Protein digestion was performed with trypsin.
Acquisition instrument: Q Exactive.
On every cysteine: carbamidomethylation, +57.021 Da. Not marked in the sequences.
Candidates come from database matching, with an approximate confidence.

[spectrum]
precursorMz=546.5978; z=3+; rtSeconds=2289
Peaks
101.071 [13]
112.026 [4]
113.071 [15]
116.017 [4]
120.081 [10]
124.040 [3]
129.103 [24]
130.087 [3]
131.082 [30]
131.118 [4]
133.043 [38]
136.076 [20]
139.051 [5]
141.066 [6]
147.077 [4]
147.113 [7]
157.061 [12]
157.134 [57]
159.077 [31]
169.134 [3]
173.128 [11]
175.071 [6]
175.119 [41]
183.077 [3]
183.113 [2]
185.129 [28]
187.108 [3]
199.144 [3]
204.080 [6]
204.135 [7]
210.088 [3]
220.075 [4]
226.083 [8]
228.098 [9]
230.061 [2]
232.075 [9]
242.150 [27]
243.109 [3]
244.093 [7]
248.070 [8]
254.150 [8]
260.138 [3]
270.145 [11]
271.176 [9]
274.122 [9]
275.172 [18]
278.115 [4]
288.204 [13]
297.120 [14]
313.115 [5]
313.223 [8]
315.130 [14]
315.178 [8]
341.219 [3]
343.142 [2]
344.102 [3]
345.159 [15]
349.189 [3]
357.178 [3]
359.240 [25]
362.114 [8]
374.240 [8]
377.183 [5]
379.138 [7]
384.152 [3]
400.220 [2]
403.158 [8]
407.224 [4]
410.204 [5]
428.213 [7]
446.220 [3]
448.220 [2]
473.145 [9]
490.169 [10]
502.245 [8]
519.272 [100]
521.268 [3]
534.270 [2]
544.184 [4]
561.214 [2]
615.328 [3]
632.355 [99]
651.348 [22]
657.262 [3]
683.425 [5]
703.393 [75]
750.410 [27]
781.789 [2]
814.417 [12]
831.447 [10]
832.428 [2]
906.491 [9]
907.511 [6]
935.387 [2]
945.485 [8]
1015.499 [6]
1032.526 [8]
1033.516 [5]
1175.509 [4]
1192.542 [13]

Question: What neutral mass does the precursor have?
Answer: The expression (m/z − 1.00728) × 3 evaluates to 1636.772 Da.

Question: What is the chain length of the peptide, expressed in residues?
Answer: 15 residues.

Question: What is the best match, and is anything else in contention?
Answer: ASSSICSNQALCALR (99%)

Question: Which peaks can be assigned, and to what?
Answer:
y(1)	175.119
y(2)	288.204
y(3)	359.240
y(4)	519.272
y(4) 2+	260.138
y(5)	632.355
y(6)	703.393
y(7)	831.447
y(8)	945.485
y(9)	1032.526
y(10)	1192.542
b(2)	159.077
b(5)	446.220
b(9)	935.387
y(2)-NH3	271.176
y(4)-NH3	502.245
y(5)-NH3	615.328
y(7)-NH3	814.417
y(9)-NH3	1015.499
b(2)-H2O	141.066
b(3)-H2O	228.098
b(4)-H2O	315.130
b(5)-H2O	428.213
a(2)	131.082
int(SS-CO)	147.077
int(SS-H2O)	157.061
int(SS)	175.071
int(CA-CO)	204.080
int(CS-CO)	220.075
int(CS-H2O)	230.061
int(CA)	232.075
int(NQ)	243.109
int(CS)	248.070
int(IC)	274.122
int(CSN-H2O)	344.102
int(ALC)	345.159
int(CSN)	362.114
int(CSNQ)	490.169
Q immonium	101.071
C(cam) immonium	133.043
Probable second peptide in the scan: AIGVVGGYVAGK (2+, m/z 545.82): y(1) 147.113, b(2) 185.129, y(2) 204.135, b(3) 242.150, y(3) 275.172, b(4) 341.219, y(4) 374.240, y(7) 651.348, y(8) 750.410